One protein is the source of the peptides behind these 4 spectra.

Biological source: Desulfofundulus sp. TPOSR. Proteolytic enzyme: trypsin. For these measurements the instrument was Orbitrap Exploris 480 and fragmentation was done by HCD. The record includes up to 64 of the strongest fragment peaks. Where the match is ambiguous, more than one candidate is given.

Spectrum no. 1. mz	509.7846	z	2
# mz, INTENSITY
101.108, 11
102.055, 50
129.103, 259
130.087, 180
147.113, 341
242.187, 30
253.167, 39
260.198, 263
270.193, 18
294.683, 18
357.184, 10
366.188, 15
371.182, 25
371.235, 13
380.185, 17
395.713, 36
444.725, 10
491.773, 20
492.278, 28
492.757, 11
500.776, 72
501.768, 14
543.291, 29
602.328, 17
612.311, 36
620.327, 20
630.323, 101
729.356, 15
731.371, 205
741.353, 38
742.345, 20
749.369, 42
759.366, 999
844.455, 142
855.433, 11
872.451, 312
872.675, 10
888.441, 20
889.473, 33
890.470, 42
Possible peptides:
* LRESGSELK | high
Marked peaks:
y_1	147.113
y_2	260.198
y_6	620.327
y_7	749.369
b_2	270.193
b_5	543.291
b_6	630.323
b_7	759.366
b_7 2+	380.185
b_8	872.451
y_1-H2O	129.103
y_1-NH3	130.087
y_2-H2O	242.187
y_8-NH3	888.441
y_8-NH3 2+	444.725
b_2-NH3	253.167
b_6-H2O	612.311
b_7-H2O	741.353
b_7-NH3	742.345
b_7-H2O 2+	371.182
a_6	602.328
a_7	731.371
a_8	844.455
p-H2O 2+	500.776
imm K	101.108
imm E	102.055

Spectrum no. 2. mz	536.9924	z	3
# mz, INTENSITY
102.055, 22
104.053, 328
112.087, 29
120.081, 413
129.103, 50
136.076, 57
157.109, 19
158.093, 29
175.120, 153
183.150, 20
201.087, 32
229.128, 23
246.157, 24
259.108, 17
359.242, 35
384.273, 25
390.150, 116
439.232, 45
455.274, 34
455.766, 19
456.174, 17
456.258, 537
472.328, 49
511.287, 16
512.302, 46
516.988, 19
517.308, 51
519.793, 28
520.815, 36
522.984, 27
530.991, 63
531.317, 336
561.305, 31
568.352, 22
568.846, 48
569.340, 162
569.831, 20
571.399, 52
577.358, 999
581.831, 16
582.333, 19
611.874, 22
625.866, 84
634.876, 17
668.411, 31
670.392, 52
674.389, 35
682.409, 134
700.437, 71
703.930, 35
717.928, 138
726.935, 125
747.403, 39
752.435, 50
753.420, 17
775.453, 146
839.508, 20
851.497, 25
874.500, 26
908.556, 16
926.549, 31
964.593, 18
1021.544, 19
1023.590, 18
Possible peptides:
* RLADLPSREVLLAR | high
Marked peaks:
y_1	175.120
y_2	246.157
y_3	359.242
y_4	472.328
y_5	571.399
y_6	700.437
y_9 2+	520.815
y_10 2+	577.358
y_11 2+	634.876
y_12 2+	670.392
y_13 2+	726.935
b_4	456.258
b_5	569.340
b_7	753.420
b_8 2+	455.274
b_9 2+	519.793
b_11 2+	625.866
b_12 2+	682.409
b_13 2+	717.928
y_1-H2O	157.109
y_1-NH3	158.093
y_2-NH3	229.128
y_7-NH3	839.508
y_8-NH3	926.549
y_9-NH3	1023.590
y_9-NH3 2+	512.302
y_10-H2O 2+	568.352
y_10-NH3 2+	568.846
b_4-NH3	439.232
b_9-NH3	1021.544
p-H2O 3+	530.991
p-NH3 3+	531.317
imm E	102.055
imm R-NH3	112.087

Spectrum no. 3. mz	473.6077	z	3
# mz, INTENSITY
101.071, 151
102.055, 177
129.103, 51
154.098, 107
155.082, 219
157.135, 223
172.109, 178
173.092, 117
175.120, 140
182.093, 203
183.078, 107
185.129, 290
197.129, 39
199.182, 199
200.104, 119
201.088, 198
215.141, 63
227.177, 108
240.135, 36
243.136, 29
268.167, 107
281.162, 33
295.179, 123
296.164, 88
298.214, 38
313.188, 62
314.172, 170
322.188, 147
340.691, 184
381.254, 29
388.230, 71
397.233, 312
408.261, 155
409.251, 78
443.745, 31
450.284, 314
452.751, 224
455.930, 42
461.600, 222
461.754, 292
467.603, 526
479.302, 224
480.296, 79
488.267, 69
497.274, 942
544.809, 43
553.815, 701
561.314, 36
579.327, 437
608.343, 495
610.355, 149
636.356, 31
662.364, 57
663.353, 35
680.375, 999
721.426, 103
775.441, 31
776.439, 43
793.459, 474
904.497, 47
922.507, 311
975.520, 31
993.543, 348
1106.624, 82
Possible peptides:
* QAILAELTEKFR | high
Marked peaks:
y_1	175.120
y_2	322.188
y_3	450.284
y_4	579.327
y_5	680.375
y_5 2+	340.691
y_6	793.459
y_6 2+	397.233
y_7	922.507
y_7 2+	461.754
y_8	993.543
y_8 2+	497.274
y_9	1106.624
y_9 2+	553.815
y_10 2+	610.355
b_2	200.104
b_3	313.188
y_4-H2O	561.314
y_4-H2O 2+	281.162
y_5-H2O	662.364
y_5-NH3	663.353
y_6-H2O	775.441
y_6-NH3	776.439
y_6-H2O 2+	388.230
y_7-H2O	904.497
y_7-H2O 2+	452.751
y_8-H2O	975.520
y_8-H2O 2+	488.267
y_9-H2O 2+	544.809
b_2-H2O	182.093
b_2-NH3	183.078
b_3-H2O	295.179
b_3-NH3	296.164
b_4-H2O	408.261
b_5-H2O	479.302
b_6-H2O	608.343
b_7-H2O	721.426
a_1	101.071
a_2	172.109
p-H2O 3+	467.603
internal-AI-CO	157.135
internal-AE-CO	173.092
internal-AI	185.129
internal-LT-H2O	197.129
internal-IL-CO	199.182
internal-AE	201.088
internal-LT	215.141
internal-IL	227.177
internal-EL	243.136
internal-AIL	298.214
internal-LAE	314.172
imm E	102.055

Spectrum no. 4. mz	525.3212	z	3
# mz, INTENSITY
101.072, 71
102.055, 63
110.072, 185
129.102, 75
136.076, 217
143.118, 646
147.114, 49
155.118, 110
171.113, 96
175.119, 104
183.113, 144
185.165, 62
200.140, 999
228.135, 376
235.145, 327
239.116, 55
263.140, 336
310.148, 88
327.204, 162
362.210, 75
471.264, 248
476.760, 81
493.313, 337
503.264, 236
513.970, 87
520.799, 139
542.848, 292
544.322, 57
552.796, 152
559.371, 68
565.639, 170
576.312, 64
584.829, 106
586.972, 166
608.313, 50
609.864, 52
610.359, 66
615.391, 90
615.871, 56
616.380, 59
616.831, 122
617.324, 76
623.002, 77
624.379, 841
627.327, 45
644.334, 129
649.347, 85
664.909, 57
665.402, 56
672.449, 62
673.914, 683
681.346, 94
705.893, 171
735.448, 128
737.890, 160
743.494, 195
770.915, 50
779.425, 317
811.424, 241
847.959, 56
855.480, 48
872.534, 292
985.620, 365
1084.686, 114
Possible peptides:
* NLVYVLEAIRKQK | high
Marked peaks:
y_1	147.114
y_4	559.371
y_5	672.449
y_6	743.494
y_7	872.534
y_8	985.620
y_8 2+	493.313
y_9	1084.686
y_9 2+	542.848
y_10 2+	624.379
y_11 2+	673.914
b_2	228.135
b_3	327.204
y_1-H2O	129.102
y_10-NH3 2+	615.871
y_11-H2O 2+	664.909
y_11-NH3 2+	665.402
a_2	200.140
internal-VY-CO	235.145
internal-VY	263.140
internal-VYV	362.210
imm Q	101.072
imm E	102.055
imm Y	136.076

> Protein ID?
Large ribosomal subunit protein uL10 (rplJ, A0A1M6LZF4, Desulfofundulus thermosubterraneus).

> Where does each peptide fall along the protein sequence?
QAILAELTEKFR (8-19), LRESGSELK (44-52), RLADLPSREVLLAR (124-137), NLVYVLEAIRKQK (159-171).

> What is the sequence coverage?
Sequence coverage is 27% (48 of 177 residues).